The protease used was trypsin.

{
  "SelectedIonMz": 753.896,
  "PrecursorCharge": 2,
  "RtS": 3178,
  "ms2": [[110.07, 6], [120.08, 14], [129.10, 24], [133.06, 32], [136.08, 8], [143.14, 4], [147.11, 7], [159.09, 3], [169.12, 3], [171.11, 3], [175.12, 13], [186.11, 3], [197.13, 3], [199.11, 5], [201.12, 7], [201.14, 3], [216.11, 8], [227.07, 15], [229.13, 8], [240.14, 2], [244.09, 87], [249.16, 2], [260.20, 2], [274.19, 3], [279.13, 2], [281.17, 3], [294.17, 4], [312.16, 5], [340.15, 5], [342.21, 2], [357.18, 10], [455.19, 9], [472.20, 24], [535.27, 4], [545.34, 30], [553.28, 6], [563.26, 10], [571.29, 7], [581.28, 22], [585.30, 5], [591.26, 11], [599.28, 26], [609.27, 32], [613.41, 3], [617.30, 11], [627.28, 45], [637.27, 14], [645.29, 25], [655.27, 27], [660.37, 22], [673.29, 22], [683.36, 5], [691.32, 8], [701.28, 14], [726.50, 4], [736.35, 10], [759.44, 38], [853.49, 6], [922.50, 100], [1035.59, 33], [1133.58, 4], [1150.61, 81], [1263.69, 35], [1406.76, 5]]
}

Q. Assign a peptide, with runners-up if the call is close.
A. DQIDIYVDSALVR
P(correct): 99%
Competing matches: nothing close

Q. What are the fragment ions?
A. {"imm(Y)": 136.08, "y1": 175.12, "b2": 244.09, "y2": 274.19, "b3": 357.18, "b4": 472.20, "y5": 545.34, "y6": 660.37, "y7": 759.44, "y8": 922.50, "y9": 1035.59, "y10-NH3": 1133.58, "y10": 1150.61, "y11": 1263.69}

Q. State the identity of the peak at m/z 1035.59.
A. m/z 1035.59 is due to y9, that is, the last 9 residues (IYVDSALVR), charge 1+.